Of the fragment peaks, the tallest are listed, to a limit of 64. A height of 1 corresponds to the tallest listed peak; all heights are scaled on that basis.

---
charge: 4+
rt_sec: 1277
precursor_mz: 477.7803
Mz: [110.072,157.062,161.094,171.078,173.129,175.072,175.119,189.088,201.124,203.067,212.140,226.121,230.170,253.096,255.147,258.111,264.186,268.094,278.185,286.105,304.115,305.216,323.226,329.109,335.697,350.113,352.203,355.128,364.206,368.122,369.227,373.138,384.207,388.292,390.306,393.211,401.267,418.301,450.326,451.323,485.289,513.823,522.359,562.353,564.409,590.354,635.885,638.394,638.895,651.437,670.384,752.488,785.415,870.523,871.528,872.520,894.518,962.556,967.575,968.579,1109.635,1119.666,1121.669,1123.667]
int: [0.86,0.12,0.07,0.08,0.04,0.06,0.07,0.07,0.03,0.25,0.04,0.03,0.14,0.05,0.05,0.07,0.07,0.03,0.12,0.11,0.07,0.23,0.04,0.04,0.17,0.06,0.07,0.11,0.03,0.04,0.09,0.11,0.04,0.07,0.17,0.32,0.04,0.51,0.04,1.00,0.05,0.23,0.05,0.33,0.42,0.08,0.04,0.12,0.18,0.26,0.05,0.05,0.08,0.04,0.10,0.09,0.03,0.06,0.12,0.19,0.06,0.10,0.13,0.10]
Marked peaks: 110.072 is H immonium | 175.119 is y1 | 255.147 is y2-NH3 | 278.185 is b2(2+) | 305.216 is cleaved tag | 335.697 is b3(2+) | 352.203 is y3-NH3 | 368.122 is internal HDD | 369.227 is y3 | 384.207 is b4-H2O(2+) | 390.306 is a1 | 393.211 is b4(2+) | 401.267 is y4(2+) | 418.301 is b1 | 513.823 is y6(2+) | 562.353 is y7(2+) | 670.384 is b3 | 785.415 is b4
Possible sequences:
- [+304.2071]-LHDDPPQK[+304.2071]PPR, 99%
PTMs: a TMTpro tag on the N-terminus and a TMTpro tag on K8; Chemical formula: C73[13C]14H140N20[15N]4O23; Monoisotopic mass: 1907.0874 Da; Precursor mass error: +2.4 ppm; Intensity explained: 41%; Bond coverage: 8 of 10; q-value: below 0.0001; Protein: Ankyrin repeat and sterile alpha motif domain-containing protein 1B (Anks1b, Q8BIZ1); Species: Mus musculus

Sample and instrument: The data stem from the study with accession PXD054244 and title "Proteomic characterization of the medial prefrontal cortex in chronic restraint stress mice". The sample under study is from Mus musculus. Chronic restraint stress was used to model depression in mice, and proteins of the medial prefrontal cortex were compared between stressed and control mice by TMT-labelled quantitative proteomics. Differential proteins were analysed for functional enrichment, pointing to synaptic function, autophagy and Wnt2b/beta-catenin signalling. Proteolysis: trypsin. Spectra were acquired on Orbitrap Fusion Lumos.